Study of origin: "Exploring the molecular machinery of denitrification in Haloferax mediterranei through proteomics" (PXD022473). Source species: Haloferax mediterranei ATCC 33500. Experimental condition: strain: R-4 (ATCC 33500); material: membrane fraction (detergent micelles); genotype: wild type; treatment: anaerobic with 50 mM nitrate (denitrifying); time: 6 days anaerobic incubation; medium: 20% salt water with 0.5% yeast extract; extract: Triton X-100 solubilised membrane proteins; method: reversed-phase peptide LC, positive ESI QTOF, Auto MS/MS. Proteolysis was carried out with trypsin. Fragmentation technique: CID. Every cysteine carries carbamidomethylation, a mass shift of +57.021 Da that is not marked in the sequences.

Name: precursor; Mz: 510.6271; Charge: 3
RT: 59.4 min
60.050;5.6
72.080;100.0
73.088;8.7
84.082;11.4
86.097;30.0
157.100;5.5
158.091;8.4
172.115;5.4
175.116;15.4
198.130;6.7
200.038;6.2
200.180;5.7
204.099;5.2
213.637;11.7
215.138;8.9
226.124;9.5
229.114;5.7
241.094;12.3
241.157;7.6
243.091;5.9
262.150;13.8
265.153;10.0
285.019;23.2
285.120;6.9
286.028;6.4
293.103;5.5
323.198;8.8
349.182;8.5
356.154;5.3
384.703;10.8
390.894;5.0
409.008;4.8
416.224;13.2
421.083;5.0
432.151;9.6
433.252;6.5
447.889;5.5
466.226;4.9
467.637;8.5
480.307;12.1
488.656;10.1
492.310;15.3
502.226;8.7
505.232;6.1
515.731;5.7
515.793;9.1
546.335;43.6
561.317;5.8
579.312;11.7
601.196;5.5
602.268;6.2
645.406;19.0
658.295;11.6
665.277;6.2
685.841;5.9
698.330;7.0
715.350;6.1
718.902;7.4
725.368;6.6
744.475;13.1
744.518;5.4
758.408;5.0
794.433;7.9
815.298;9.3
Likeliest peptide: LTELGNSAVVLK[+43.0058]SR - good, 90%
Error: +1.4 ppm
Explained intensity: 43%
Organism: Haloferax mediterranei
Neutral mass: 1528.859 Da
Stretches of unproven order: L1-T2, E3-S7
Marked peaks:
72.080	immonium V
86.097	immonium L/I
158.091	y1-NH3+
175.116	y1+
215.138	b2+
262.150	y2+
265.153	y4-NH3++
416.224	y3-NH3+
433.252	y3+
546.335	y4+
645.406	y5+
698.330	b7-NH3+
715.350	b7+
744.475	y6+